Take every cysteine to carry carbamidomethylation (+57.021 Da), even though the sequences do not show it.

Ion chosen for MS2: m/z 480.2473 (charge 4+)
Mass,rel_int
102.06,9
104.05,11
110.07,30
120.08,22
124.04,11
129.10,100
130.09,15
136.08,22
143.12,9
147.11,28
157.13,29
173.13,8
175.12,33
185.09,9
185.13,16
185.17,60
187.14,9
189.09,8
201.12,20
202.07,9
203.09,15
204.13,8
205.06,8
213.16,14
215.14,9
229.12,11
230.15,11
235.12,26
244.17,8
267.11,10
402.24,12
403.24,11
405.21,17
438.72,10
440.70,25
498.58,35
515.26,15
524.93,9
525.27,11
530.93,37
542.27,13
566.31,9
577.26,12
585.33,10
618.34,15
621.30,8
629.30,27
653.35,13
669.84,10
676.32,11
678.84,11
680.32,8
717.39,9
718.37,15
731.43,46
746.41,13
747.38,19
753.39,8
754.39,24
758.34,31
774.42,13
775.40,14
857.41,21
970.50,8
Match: VIDPHEEKIVESHTER (confident, 99%)
Mods: none
Molecular formula: C82H132N24O29
Monoisotopic mass: 1916.9592 Da
Precursor error: +0.5 ppm
Share of listed intensity explained: 34%
Bond coverage: 11 of 15
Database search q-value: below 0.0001
Observed mass: 1916.960 Da
Assigned peaks: 102.06 = E immonium | 110.07 = H immonium | 175.12 = y1+ | 185.17 = a2+ | 213.16 = b2+ | 405.21 = y3+ | 498.58 = y12+++ | 530.93 = y13+++ | 542.27 = y4+ | 621.30 = PHEEK internal | 629.30 = y5+ | 669.84 = y11-H2O++ | 678.84 = y11++ | 747.38 = y12++ | 758.34 = y6+ | 857.41 = y7+ | 970.50 = y8+

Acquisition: The sample material stems from Dreissena rostriformis bugensis. Quagga mussels (Dreissena bugensis) were exposed for nine days to microplastic particles of polyamide, polyethylene terephthalate, polystyrene or polylactic acid, or to ground mussel shell as a natural particle control. Behaviour, antioxidant enzyme activity and the digestive gland proteome were compared between exposure groups. Recorded for this sample: material: digestive gland. The digesting enzyme was trypsin. Recorded on Q Exactive HF-X.